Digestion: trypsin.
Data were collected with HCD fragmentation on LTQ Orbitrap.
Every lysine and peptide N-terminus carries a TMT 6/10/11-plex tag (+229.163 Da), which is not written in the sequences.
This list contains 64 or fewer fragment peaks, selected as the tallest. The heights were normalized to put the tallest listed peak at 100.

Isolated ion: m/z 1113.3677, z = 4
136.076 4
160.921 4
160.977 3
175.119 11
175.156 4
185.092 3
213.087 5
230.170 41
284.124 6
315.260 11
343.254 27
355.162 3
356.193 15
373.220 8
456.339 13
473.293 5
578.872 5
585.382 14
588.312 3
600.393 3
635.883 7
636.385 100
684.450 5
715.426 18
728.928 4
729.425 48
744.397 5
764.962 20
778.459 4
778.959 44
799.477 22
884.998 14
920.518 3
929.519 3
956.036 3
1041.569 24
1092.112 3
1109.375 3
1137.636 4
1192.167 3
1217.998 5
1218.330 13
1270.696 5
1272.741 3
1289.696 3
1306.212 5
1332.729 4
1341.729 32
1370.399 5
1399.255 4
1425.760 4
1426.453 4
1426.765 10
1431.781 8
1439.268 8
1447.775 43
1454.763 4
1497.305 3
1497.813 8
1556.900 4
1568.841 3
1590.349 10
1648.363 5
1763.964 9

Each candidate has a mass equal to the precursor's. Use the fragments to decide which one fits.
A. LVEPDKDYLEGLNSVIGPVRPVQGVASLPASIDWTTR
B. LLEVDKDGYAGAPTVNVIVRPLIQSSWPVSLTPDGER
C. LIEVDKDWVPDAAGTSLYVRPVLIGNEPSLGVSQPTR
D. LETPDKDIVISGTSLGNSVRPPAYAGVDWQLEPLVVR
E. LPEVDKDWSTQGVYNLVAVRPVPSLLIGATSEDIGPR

Option C, LIEVDKDWVPDAAGTSLYVRPVLIGNEPSLGVSQPTR. Compare the matched b and y ions: 2 for A, 11 for B, 28 for C, 2 for D and 3 for E.

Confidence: 0.99
Marked peaks: 136.076 = Imm-Y | 175.119 = y1 | 185.092 = internal PS | 213.087 = internal PD | 230.170 = intact tag | 284.124 = internal PDA | 315.260 = a1 | 343.254 = b1 | 355.162 = internal PDAA | 356.193 = y3-NH3 | 373.220 = y3 | 456.339 = b2 | 473.293 = internal DK | 578.872 = b6 2+ | 585.382 = b3 | 588.312 = y5 | 636.385 = b7 2+ | 684.450 = b4 | 729.425 = b8 2+ | 744.397 = y7 | 778.959 = b9 2+ | 799.477 = b5 | 884.998 = b11 2+ | 920.518 = b12 2+ | 956.036 = b13 2+ | 1041.569 = y10 | 1217.998 = y32 3+ | 1218.330 = y32 3+ isotope | 1270.696 = y24 2+ | 1306.212 = y25 2+ | 1332.729 = y26-H2O 2+ | 1341.729 = y26 2+ | 1399.255 = y27 2+ | 1439.268 = y28-NH3 2+ | 1447.775 = y28 2+ | 1454.763 = y14 | 1497.305 = y29 2+ | 1497.813 = y29 2+ isotope | 1556.900 = b9 | 1590.349 = y30 2+ | 1763.964 = y17